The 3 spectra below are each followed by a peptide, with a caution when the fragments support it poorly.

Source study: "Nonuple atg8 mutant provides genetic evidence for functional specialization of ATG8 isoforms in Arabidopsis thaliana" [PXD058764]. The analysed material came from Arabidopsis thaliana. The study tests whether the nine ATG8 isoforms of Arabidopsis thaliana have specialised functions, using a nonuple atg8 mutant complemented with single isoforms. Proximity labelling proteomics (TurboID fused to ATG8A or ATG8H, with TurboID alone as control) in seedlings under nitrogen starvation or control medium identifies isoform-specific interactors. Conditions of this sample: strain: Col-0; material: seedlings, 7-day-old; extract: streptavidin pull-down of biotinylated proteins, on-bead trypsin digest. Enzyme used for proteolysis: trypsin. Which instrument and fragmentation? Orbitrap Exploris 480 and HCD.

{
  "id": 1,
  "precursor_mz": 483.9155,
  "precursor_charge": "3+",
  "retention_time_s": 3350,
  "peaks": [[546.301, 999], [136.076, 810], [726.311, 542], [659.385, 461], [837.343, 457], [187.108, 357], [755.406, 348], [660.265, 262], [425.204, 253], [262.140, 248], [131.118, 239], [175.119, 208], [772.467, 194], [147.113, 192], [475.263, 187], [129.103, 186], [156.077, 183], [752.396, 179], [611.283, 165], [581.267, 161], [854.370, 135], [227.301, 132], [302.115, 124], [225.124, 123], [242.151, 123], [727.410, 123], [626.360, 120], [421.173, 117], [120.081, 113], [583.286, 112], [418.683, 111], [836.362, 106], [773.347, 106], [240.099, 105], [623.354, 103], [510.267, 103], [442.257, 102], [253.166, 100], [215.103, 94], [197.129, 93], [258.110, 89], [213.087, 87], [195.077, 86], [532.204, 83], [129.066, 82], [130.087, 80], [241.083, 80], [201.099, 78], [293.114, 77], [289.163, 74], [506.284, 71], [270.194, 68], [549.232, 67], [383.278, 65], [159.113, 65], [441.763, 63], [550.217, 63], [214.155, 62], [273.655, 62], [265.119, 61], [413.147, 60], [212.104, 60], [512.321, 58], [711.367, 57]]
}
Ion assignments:
m/z 175.119: y1 +R
m/z 289.163: y2 +N
m/z 475.263: y3 +K[Carboxymethyl]
m/z 546.301: y4 +A
m/z 273.655: y4++
m/z 659.385: y5 +I
m/z 772.467: y6 +L
m/z 258.110: b2 +QE
m/z 421.173: b3 +Y
m/z 550.217: b4 +E
m/z 442.257: y7-NH3++
m/z 506.284: y8-H2O++
m/z 240.099: b2-H2O
m/z 241.083: b2-NH3
m/z 532.204: b4-H2O
m/z 660.265: b5-H2O
m/z 773.347: b6-H2O
m/z 136.076: immonium Y
Likeliest peptide: QEYEQLIAK[Carboxymethyl]NR
Certainty: fair, 75%
Competing matches: another sequence or form, speculative, 25%
Observed mass: 1448.725 Da

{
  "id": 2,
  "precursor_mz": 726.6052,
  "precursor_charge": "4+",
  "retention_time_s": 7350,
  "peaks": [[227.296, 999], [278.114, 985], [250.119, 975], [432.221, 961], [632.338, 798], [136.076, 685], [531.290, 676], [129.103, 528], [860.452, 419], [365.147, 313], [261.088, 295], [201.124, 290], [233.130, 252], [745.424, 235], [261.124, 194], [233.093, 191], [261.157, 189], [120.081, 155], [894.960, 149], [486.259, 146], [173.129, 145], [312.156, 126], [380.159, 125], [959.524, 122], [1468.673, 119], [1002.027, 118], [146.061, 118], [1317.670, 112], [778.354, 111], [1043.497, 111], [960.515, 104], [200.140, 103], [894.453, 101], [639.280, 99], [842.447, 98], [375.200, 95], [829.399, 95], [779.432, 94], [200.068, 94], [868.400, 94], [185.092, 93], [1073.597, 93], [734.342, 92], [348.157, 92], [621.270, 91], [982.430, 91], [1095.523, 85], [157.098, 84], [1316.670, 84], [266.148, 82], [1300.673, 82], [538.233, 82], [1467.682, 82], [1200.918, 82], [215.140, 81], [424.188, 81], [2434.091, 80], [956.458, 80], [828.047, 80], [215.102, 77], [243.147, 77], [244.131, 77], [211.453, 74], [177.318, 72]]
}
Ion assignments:
m/z 261.157: y2 +NK
m/z 375.200: y3 +N
m/z 432.221: y4 +G
m/z 531.290: y5 +V
m/z 266.148: y5++
m/z 632.338: y6 +T
m/z 745.424: y7 +L
m/z 860.452: y8 +D
m/z 959.524: y9 +V
m/z 1316.670: y12 +DQ[Deamidated]I
m/z 779.432: y14++ +LK
m/z 894.453: y16++ +DD
m/z 278.114: b2 +NY
m/z 365.147: b3 +S
m/z 129.103: y1-H2O
m/z 243.147: y2-H2O
m/z 244.131: y2-NH3
m/z 842.447: y8-H2O
m/z 261.088: b2-NH3
m/z 250.119: a2
m/z 157.098: VG internal
m/z 173.129: TV-CO internal
m/z 185.092: SP internal
m/z 201.124: TV internal
m/z 215.102: VD internal
m/z 215.140: TI internal
m/z 233.130: PY-CO internal
m/z 261.124: PY internal
m/z 348.157: YSP internal
m/z 424.188: PYY internal
m/z 486.259: LKDQ[Deamidated] internal
m/z 538.233: PYYN internal
m/z 639.280: PYYNT internal
m/z 136.076: immonium Y
m/z 894.960: y16++ 13C
m/z 1317.670: y12 13C
Likeliest peptide: NYSPYYNTIDDLKDQ[Deamidated]IVDLTVGNNK
Certainty: good, 90%
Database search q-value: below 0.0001 | Observed mass: 2902.392 Da | Order taken from the database: N1-Y2, P4-I9, L12-K13, D14-I16, N24-K25

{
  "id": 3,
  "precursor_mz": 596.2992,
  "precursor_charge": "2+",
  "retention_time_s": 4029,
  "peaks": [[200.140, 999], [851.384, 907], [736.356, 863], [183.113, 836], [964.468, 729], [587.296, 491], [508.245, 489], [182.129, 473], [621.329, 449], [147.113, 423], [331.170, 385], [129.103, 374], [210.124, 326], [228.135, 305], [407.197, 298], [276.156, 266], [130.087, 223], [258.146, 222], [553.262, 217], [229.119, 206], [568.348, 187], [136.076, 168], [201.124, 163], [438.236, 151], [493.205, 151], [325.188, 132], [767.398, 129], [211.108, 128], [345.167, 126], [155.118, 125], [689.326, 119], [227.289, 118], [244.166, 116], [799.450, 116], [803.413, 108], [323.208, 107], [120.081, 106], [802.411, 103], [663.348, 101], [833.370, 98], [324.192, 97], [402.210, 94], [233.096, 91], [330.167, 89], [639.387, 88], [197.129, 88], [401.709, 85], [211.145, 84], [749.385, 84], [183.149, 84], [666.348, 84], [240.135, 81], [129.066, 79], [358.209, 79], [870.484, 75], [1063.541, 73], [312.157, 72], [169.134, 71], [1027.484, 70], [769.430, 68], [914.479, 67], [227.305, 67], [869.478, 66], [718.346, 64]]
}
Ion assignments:
m/z 147.113: y1 +K
m/z 276.156: y2 +E
m/z 407.197: y3 +M
m/z 508.245: y4 +T
m/z 621.329: y5 +L
m/z 736.356: y6 +N[Deamidated]
m/z 851.384: y7 +D
m/z 964.468: y8 +L
m/z 1063.541: y9 +V
m/z 228.135: b2 +QV
m/z 129.103: y1-H2O
m/z 130.087: y1-NH3
m/z 258.146: y2-H2O
m/z 718.346: y6-H2O
m/z 833.370: y7-H2O
m/z 210.124: b2-H2O
m/z 211.108: b2-NH3
m/z 323.208: b3-H2O
m/z 324.192: b3-NH3
m/z 438.236: b4-H2O
m/z 553.262: b5-H2O
m/z 666.348: b6-H2O
m/z 767.398: b7-H2O
m/z 1027.484: b9-H2O
m/z 200.140: a2
m/z 587.296: prec-H2O++
m/z 201.124: LD-CO internal
m/z 229.119: LD internal
m/z 233.096: TM internal
m/z 312.157: N[Deamidated]LT-H2O internal
m/z 330.167: N[Deamidated]LT internal
Likeliest peptide: QVLDN[Deamidated]LTMEK
Certainty: firm, 99%
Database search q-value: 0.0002 | Observed mass: 1190.584 Da | Order taken from the database: none